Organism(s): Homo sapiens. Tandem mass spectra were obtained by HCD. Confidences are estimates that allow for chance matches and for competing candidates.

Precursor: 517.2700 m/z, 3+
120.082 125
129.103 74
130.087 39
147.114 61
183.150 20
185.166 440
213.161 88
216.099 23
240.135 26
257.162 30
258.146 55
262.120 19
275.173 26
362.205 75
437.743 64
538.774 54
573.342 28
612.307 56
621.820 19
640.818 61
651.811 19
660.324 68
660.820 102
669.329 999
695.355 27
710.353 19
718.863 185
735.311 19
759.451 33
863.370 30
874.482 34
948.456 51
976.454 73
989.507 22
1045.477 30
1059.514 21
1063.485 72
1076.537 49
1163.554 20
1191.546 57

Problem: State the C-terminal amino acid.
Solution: The residue is lysine (K).

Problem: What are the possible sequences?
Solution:
- LVGGFSDDRQLSQK (0.90)

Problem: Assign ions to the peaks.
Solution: {"F immonium": 120.082, "y1-H2O": 129.103, "y1-NH3": 130.087, "y1": 147.114, "a2": 185.166, "b2": 213.161, "SQ internal": 216.099, "y2-H2O": 257.162, "y2-NH3": 258.146, "GGF internal": 262.120, "y2": 275.173, "y3": 362.205, "y7²⁺": 437.743, "y9²⁺": 538.774, "y10²⁺": 612.307, "y11²⁺": 640.818, "y12-H2O²⁺": 660.324, "y12-NH3²⁺": 660.820, "y12²⁺": 669.329, "y13-NH3²⁺": 710.353, "y13²⁺": 718.863, "y6": 759.451, "y7": 874.482, "y8": 989.507, "y9-NH3": 1059.514, "y9": 1076.537}

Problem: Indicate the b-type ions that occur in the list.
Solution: b2.

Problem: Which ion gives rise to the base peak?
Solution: m/z 669.329 is identified as y12²⁺, representing the last 12 residues (GGFSDDRQLSQK), charge 2+.

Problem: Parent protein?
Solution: Protein N-terminal asparagine amidohydrolase (NTAN1, Q96AB6), residues 125 to 138.

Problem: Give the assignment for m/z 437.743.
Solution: m/z 437.743 is due to y7²⁺, that is, the last 7 residues (DRQLSQK), charge 2+.